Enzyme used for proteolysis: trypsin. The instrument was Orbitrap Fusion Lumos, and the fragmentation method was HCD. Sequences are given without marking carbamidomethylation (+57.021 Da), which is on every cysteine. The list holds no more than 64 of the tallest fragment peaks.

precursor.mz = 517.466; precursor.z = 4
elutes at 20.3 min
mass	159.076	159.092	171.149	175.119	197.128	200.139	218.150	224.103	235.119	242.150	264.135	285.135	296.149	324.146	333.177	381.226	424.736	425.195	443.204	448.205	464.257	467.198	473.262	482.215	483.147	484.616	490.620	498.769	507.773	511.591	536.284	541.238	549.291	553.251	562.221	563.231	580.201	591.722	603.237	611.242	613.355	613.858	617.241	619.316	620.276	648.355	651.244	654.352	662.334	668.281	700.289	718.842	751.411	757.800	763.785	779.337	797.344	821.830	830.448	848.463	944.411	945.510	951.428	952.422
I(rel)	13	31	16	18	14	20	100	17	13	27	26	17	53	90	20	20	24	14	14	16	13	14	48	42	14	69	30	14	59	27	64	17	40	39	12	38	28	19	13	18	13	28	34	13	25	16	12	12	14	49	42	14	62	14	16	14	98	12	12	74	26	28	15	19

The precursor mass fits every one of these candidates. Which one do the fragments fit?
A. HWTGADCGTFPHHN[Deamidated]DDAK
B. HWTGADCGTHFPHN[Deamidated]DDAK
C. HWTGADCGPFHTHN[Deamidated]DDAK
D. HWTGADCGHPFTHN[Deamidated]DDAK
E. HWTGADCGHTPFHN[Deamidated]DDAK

Answer: B (HWTGADCGTHFPHN[Deamidated]DDAK).

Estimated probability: 99%
Peak identities: y2 218.150 | y7 797.344 | b2 324.146 | a2 296.149 | b6 668.281 | y6 700.289 | b4 482.215 | b5 553.251 | y5 563.231 | b16^3+ 617.241 | imm. W 159.092 | int. PHN[Deamidated]DD 580.201 | y8 944.411 | y11^2+ 620.276 | y3 333.177 | y2-H2O 200.139 | int. HF 285.135 | y9^2+ 541.238 | y4 448.205 | int. HN[Deamidated]DD 483.147 | int. GTHF 443.204 | y12^3+ 467.198 | y13^2+ 757.800 | b3 425.195 | y7-H2O 779.337 | int. TG 159.076 | int. PH 235.119 | y15^2+ 821.830 | b10^2+ 562.221